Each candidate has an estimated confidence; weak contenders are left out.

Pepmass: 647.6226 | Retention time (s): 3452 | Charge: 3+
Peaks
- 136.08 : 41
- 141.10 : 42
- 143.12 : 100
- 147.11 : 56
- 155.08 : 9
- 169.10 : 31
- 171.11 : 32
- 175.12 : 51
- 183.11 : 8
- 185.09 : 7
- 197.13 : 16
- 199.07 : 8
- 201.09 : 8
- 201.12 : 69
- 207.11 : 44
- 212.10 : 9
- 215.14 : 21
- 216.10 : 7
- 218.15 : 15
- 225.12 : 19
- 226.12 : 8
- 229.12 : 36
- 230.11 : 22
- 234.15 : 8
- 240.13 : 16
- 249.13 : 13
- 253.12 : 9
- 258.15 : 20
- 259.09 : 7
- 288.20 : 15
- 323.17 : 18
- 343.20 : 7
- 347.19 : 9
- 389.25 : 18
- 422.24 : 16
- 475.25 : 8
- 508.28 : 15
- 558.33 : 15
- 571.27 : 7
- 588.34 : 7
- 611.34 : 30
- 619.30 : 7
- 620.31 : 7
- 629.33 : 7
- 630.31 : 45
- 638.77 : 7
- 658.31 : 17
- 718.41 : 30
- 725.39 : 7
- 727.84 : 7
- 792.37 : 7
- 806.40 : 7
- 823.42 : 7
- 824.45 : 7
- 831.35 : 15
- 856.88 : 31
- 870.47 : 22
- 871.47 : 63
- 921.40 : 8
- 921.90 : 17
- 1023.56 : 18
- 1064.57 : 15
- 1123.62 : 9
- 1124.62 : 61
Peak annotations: 147.11 is y1 +K, 347.19 is y3 +AE, 475.25 is y4 +Q, 588.34 is y5 +L, 727.84 is y11++, 792.37 is y12++ +E, 856.88 is y13++ +E, 921.40 is y14++ +E, 229.12 is b2 +VE, 258.15 is y2-H2O, 201.12 is a2, 136.08 is immonium Y, 921.90 is y14++ iso1
Peptide candidates:
- VEEEEERC[+57.0215]Q[+0.9840]YLQAEK (very likely, 95%)
Modified residues: carbamidomethylation on C8 and deamidation on Q9
Chemical formula: C80H125N21O33S
Mass error: -0.5 ppm
Explained intensity: 24%
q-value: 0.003
From protein: Myosin-9 (Myh9, Q8VDD5)
Species: Mus musculus
Neutral mass: 1939.846 Da
Stretches of unproven order: E5-Y10, A13-E14

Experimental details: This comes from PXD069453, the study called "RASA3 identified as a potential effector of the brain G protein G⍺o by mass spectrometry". This one is from Mus musculus. Conditions of this sample: material: whole brain lysate immunoprecipitate; treatment: anti-Gαo IP, GDP; dose: 100 µM nucleotide; extract: gel plug in-gel tryptic digest. Proteolysis was carried out with trypsin. The instrument was Q Exactive Plus, and the fragmentation method was HCD.